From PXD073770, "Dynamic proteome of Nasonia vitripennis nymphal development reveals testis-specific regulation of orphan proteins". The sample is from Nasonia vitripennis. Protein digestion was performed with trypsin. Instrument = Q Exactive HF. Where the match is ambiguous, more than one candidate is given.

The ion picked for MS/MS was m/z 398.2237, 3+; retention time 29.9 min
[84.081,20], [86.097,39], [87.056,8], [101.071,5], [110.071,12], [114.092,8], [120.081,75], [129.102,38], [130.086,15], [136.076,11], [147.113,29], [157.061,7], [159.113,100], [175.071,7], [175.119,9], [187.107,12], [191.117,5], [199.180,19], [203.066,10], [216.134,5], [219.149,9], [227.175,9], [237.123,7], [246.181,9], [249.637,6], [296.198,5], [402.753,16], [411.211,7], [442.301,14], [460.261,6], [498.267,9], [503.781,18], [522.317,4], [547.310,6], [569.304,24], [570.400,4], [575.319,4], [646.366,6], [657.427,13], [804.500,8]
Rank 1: SVSDFSKPVVK (almost certain, 99%)
Calculated monoisotopic mass: 1191.6499 Da; Error: -0.6 ppm; Explained intensity: 65%; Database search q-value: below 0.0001; Precursor neutral mass: 1191.649 Da
Matched peaks:
| m/z | ion |
|---|---|
| 159.113 | a2+ |
| 120.081 | imm F |
| 129.102 | y1-H2O+ |
| 147.113 | y1+ |
| 84.081 | imm K-NH3 |
| 503.781 | y9++ |
| 402.753 | y7++ |
| 130.086 | y1-NH3+ |
| 442.301 | y4+ |
| 657.427 | y6+ |
| 187.107 | b2+ |
| 203.066 | int. SD |
| 246.181 | y2+ |
| 804.500 | y7+ |
| 175.071 | int. SD-CO |
| 460.261 | y8++ |
| 296.198 | int. PVV |
| 216.134 | int. SK |
| 570.400 | y5+ |